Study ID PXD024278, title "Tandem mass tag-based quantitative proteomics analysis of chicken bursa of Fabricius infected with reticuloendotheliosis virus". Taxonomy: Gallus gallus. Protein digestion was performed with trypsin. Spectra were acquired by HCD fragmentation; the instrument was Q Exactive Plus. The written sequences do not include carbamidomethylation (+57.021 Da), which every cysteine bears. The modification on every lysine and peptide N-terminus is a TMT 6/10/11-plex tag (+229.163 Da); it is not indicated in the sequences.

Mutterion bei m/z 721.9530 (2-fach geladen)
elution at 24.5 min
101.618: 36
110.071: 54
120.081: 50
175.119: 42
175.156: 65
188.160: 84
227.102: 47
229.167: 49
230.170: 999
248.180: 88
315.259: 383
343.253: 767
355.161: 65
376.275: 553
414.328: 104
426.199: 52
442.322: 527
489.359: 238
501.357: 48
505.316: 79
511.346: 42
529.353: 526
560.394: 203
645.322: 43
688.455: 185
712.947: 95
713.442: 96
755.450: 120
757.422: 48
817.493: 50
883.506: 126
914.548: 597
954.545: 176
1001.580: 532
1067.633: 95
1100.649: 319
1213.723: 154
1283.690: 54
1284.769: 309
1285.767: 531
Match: LVSPEQALK
Match confidence: confident
Molecular formula: C60[13C]8H117N13[15N]2O18
Calculated mass: 1441.8910 Da
Error: +0.3 ppm
Protein match: Integrator complex subunit 11 (INTS11, Q5ZIH0)
Observed mass: 1441.891 Da
Residues whose order the peaks leave open: none
Annotated peaks:
- PE internal, 227.10
- cleaved tag, 230.17
- a(1), 315.26
- b(1), 343.25
- PEQ internal, 355.16
- y(1), 376.28
- a(2), 414.33
- PEQA internal, 426.20
- b(2), 442.32
- y(2), 489.36
- a(3), 501.36
- b(3)-H2O, 511.35
- b(3), 529.35
- y(3), 560.39
- y(4), 688.46
- p-H2O^2, 712.95
- p-NH3^2, 713.44
- b(5), 755.45
- y(5), 817.49
- b(6), 883.51
- y(6), 914.55
- b(7), 954.55
- y(7), 1001.58
- b(8), 1067.63
- y(8), 1100.65